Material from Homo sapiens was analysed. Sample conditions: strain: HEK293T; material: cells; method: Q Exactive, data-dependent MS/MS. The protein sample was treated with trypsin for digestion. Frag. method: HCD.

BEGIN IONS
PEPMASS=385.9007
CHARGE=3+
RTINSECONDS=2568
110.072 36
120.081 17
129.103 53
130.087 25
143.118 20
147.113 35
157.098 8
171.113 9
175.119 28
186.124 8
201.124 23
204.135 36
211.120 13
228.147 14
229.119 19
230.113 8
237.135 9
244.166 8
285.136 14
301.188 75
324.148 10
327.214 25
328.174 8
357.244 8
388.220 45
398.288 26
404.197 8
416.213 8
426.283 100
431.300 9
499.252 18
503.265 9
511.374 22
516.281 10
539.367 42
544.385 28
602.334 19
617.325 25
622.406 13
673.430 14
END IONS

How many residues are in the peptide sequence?
11 amino acid residues.

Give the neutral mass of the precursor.
1154.680 Da, calculated as (m/z − 1.00728) × 3.

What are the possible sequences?
ARVVITQSPGK, probability 99%

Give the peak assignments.
y1-18 = 129.103, y1-17 = 130.087, y1 = 147.113, y2-18 = 186.124, y2 = 204.135, b2-17 = 211.120, b2 = 228.147, int. TQ = 230.113, y3 = 301.188, b3 = 327.214, y4 = 388.220, a4 = 398.288, b4 = 426.283, y5-17 = 499.252, a5 = 511.374, y5 = 516.281, b5 = 539.367, y6 = 617.325, b6-18 = 622.406

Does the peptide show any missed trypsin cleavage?
1 skipped, after R2.

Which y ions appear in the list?
y1, y2, y3, y4, y5 and y6.

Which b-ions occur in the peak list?
b2, b3, b4 and b5.

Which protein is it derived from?
Transmembrane protein 185A (TMEM185A, Q8NFB2), residues 326 to 336 (shared; other genes: 1).